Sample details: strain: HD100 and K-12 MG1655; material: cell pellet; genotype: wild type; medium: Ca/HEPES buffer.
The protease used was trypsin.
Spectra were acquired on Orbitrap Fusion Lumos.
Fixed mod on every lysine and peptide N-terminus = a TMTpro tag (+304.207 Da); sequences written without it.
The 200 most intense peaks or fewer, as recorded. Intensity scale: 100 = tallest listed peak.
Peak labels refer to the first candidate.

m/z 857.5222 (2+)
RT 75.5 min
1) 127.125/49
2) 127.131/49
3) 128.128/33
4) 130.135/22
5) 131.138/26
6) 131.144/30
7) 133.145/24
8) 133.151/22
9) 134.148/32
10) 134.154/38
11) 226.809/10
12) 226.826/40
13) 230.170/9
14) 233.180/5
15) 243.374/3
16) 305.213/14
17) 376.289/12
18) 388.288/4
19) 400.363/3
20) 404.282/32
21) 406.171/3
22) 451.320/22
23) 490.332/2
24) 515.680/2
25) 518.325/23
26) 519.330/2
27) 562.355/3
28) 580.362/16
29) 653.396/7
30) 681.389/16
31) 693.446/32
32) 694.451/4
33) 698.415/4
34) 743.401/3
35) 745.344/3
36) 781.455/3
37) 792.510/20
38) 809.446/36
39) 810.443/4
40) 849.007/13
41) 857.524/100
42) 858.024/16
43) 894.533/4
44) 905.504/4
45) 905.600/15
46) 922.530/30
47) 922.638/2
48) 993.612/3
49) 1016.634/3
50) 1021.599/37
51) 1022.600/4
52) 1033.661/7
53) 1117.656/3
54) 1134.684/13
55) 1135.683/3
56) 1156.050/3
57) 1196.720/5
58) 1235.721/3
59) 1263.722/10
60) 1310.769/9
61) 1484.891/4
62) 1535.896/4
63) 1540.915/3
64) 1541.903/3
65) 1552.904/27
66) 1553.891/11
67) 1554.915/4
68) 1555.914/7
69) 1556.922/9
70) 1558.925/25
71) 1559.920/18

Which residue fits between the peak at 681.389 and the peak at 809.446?
gap=128.057; residue=glutamine (Q); residue mass=128.059

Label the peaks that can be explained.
[(127.125, "tag reporter"), (127.131, "tag reporter"), (128.128, "tag reporter"), (130.135, "tag reporter"), (131.138, "tag reporter"), (131.144, "tag reporter"), (133.145, "tag reporter"), (133.151, "tag reporter"), (134.148, "tag reporter"), (134.154, "tag reporter"), (305.213, "tag ion"), (376.289, "a1"), (404.282, "b1"), (406.171, "int(NYQ)"), (451.320, "y1"), (490.332, "a2"), (518.325, "b2"), (519.330, "b2 M+1"), (562.355, "y2-H2O"), (580.362, "y2"), (653.396, "a3"), (681.389, "b3"), (693.446, "y3"), (694.451, "y3 M+1"), (781.455, "a4"), (792.510, "y4"), (809.446, "b4"), (810.443, "b4 M+1"), (849.007, "parent-NH3^2+"), (857.524, "parent^2+"), (858.024, "parent^2+ M+1"), (894.533, "a5"), (905.504, "b5-NH3"), (905.600, "y5"), (922.530, "b5"), (1016.634, "y6-NH3"), (1021.599, "b6"), (1022.600, "b6 M+1"), (1033.661, "y6"), (1117.656, "b7-NH3"), (1134.684, "b7"), (1135.683, "b7 M+1"), (1196.720, "y7"), (1263.722, "b8"), (1310.769, "y8")]

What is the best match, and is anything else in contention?
VNYQLVLEK
Confidence in the match: 0.99
Other candidates: none

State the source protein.
tRNA (guanosine(18)-2'-O)-methyltransferase (spoU, Q6MNP1), residues 16 to 24.

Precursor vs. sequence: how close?
A theoretical m/z of 857.5234 puts the error at -1.4 ppm.